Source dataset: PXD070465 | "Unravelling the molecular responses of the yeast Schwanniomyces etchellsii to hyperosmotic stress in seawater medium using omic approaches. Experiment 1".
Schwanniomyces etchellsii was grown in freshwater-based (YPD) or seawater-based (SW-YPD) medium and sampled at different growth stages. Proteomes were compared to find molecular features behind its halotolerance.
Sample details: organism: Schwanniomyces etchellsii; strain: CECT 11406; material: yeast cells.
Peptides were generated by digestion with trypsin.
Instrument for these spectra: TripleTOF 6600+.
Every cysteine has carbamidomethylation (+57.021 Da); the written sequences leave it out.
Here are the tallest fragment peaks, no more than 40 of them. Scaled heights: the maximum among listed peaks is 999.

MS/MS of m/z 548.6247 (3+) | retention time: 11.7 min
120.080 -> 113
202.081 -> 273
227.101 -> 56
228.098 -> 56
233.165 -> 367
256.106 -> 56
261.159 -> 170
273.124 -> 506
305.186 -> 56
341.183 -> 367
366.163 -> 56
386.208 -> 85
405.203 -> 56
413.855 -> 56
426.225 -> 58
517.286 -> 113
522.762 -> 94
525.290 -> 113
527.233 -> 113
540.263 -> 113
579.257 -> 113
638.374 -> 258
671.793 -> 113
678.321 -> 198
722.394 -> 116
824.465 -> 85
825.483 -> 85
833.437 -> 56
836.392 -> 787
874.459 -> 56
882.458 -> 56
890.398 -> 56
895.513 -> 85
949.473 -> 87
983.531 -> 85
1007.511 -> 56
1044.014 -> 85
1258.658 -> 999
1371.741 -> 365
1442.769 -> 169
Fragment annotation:
426.23 → y3
525.29 → y4
638.37 → y5
824.47 → y7
895.51 → y8
1258.66 → y11
1371.74 → y12
1442.77 → y13
202.08 → b2
273.12 → b3
386.21 → b4
890.40 → b9-NH3
227.10 → internal-PE
Rank 1: SNALPEHASVLVNHR
Certainty: 99%
Other possibilities: n/a
PTMs: none | Molecular formula: C70H114N24O22 | Precursor error: -1.0 ppm | Share of listed intensity explained: 46% | Backbone bonds with an ion: 8 of 14